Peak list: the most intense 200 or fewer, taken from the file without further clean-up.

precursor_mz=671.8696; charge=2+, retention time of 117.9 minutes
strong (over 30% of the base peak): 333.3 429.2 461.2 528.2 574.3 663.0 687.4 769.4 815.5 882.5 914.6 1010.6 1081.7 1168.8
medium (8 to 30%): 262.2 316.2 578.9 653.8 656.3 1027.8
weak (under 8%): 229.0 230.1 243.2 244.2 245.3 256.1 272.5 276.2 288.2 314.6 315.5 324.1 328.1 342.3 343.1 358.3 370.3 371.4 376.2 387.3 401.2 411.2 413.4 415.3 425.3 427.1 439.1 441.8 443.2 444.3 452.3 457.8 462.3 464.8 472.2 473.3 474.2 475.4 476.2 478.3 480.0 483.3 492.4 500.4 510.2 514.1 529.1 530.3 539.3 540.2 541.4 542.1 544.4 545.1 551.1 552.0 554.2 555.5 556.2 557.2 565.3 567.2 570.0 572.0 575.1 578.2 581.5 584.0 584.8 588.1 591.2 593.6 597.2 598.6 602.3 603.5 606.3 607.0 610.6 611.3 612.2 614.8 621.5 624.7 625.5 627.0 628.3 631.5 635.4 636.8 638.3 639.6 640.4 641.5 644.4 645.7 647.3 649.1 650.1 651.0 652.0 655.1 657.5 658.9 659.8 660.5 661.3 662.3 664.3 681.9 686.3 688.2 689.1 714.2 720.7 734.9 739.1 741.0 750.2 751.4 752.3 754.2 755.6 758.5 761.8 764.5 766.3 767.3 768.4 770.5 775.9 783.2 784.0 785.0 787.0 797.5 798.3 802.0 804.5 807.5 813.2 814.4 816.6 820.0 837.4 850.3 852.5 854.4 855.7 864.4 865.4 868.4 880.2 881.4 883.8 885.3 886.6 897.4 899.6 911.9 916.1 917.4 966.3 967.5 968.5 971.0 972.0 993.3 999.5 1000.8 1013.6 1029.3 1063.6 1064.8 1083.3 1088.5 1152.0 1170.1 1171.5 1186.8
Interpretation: DAELVQLLQASR
Confidence in the match: confident, 99%
Modifications: none
Chemical formula: C57H99N17O20
Calculated mass: 1341.7252 Da
Mass error: -0.4 ppm
Intensity explained: 75%
Protein match: NAD(P) transhydrogenase, mitochondrial (PAPYR_8461, B0F474)
Residues: 639-650
Species: Paratrimastix pyriformis
Neutral mass: 1341.725 Da
Order taken from the database: D1-A2
Peak annotations:
262.2  y2
333.3  y3
461.2  y4
574.3  y5
687.4  y6
815.5  y7
914.6  y8
457.8  y8^2+
1027.8  y9
578.9  y10^2+
429.2  b4
528.2  b5
656.3  b6
769.4  b7
882.5  b8
1010.6  b9
1081.7  b10
1168.8  b11
443.2  y4-18
411.2  b4-18
510.2  b5-18
638.3  b6-18
865.4  b8-17
1063.6  b10-18
500.4  a5
316.2  b3 or y3-17
663.0  precursor-18^2+
462.3  y4 isotope
529.1  b5 isotope
575.1  y5 isotope
657.5  b6 isotope
770.5  b7 isotope
816.6  y7 isotope

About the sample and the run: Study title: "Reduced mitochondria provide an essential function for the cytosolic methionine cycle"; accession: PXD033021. The sample derives from Paratrimastix pyriformis. Recorded for this sample: material: cells; tmt channels: differential centrifugation subcellular fractions (LOPIT). Proteins were subjected to digestion with trypsin. Mass spectrometer Orbitrap Fusion, fragmentation CID. The fragment scans are low resolution (about ±0.5 m/z).